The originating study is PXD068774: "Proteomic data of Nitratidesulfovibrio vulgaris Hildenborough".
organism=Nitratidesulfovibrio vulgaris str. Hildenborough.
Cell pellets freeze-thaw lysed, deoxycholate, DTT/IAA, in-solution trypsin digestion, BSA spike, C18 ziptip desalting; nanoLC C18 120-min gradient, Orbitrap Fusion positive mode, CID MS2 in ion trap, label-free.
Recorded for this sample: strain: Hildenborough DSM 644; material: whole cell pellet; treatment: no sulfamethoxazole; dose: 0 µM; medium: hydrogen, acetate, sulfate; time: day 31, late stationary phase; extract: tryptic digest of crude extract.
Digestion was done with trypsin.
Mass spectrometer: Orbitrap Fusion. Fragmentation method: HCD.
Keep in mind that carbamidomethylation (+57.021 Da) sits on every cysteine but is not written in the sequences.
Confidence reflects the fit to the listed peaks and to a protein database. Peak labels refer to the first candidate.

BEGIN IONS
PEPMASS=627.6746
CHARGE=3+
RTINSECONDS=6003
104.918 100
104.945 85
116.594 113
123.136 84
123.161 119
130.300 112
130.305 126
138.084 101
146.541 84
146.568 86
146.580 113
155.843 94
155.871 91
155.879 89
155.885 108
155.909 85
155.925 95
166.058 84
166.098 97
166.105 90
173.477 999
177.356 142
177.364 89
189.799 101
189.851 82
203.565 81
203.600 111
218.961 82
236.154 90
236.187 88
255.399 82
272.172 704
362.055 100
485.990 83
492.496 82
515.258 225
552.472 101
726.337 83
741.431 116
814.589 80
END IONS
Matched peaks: {"272.172": "y2", "515.258": "y5", "741.431": "y7"}
Peptide call: TSPAASAAQELLLLGADPR - 60%